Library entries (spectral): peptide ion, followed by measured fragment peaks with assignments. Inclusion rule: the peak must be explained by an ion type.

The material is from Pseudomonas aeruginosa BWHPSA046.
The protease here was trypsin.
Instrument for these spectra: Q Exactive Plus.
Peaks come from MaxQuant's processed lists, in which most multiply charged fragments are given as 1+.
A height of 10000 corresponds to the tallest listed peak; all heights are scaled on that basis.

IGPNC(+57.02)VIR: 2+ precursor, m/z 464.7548
70.07 2425 <imm P>;
72.08 1306 <imm V>;
86.10 7052 <imm L/I>;
143.12 497 <a2>;
171.11 789 <b2>;
175.12 2227 <y1>;
288.20 474 <y2>;
371.19 620 <y6-NH3 2+>;
399.70 485 <y7-NH3 2+>;
547.30 1415 <y4>;
661.34 2551 <y5>;
758.40 10000 <y6>;
815.42 6723 <y7>;
928.50 968 <precursor>
Probability correct: 0.99

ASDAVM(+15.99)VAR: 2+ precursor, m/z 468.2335
72.08 3086 <imm V>;
88.04 878 <imm D>;
131.08 6533 <a2>;
141.07 2035 <b2-H2O>;
159.08 7905 <b2>;
175.12 3276 <y1>;
187.07 1464 <internal-DA>;
203.07 1766 <internal-SD>;
246.16 2998 <y2>;
256.09 4951 <b3-H2O>;
274.10 7080 <b3>;
317.15 1183 <a4>;
345.14 2559 <b4>;
345.22 3042 <y3>;
428.26 5273 <y4-CH4SO>;
492.26 10000 <y4>;
527.33 5352 <y5-CH4SO>;
591.33 9307 <y5>;
598.37 4246 <y6-CH4SO>;
662.37 5415 <y6>;
713.39 7124 <y7-CH4SO>;
777.39 6782 <y7>;
800.42 1333 <y8-CH4SO>;
864.42 1354 <y8>
Probability correct: 0.99

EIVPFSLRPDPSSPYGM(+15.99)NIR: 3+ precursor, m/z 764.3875
173.13 334 <internal-SL-CO>;
175.12 273 <y1>;
197.13 312 <internal-VP>;
201.12 192 <internal-SL>;
215.14 2379 <a2>;
225.12 392 <b2-H2O>;
228.13 211 <internal-NI>;
243.13 1936 <b2>;
342.20 210 <b3>;
606.30 316 <y5>;
769.37 263 <y6>;
802.42 264 <y7-CH4SO>;
866.42 1875 <y7>;
953.46 351 <y8>;
966.97 238 <y17-NH3 2+>;
1073.54 1170 <y10-CH4SO>;
1137.54 1672 <y10>;
1705.83 973 <y15>;
1788.89 491 <y16-CH4SO>;
1852.90 1392 <y16>;
1885.95 6592 <y17-CH4SO>;
1949.95 10000 <y17>;
1985.02 648 <y18-CH4SO>;
2049.02 1191 <y18>
Probability correct: 0.99